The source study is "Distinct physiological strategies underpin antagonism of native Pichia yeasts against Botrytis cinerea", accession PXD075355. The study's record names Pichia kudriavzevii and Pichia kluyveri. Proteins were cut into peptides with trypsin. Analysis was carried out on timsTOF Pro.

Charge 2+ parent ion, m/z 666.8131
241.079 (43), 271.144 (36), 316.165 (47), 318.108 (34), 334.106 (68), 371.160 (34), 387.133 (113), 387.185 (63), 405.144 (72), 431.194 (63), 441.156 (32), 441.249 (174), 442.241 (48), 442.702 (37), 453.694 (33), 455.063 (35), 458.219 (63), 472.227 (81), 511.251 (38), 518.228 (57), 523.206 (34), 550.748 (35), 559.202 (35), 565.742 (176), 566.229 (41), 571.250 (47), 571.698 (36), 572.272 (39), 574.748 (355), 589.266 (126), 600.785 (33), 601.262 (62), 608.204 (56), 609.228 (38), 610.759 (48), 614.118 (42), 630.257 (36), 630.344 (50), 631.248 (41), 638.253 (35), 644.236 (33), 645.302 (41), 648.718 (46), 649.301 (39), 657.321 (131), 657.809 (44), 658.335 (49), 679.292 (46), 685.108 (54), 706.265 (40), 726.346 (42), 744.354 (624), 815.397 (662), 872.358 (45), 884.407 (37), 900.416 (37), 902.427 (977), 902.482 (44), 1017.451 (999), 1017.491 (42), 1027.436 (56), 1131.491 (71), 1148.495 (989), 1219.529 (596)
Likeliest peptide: IAMDSASSEFFK
Confidence: very high, 99%
Alternatives: none found
PTMs: none; Error: +3.7 ppm; Explained intensity: 77%; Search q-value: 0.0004; From protein: phosphopyruvate hydratase (DAPK24_038570, A0AAV5R7L3); Protein positions: 244-255; Neutral mass: 1331.612 Da; Order not fixed by the main ion series: S8-E9, F10-K12
Matched peaks:
316.165  b3
334.106  internal MDS
405.144  internal AMDS
431.194  b4
441.249  y3
518.228  b5
565.742  y10-18(2+)
566.229  y10-17(2+)
571.250  b6-18
574.748  y10(2+)
589.266  b6
601.262  y11-18(2+)
657.321  y5
657.809  p-18(2+)
726.346  y6-18
744.354  y6
815.397  y7
884.407  y8-18
902.427  y8
1017.451  y9
1148.495  y10
1219.529  y11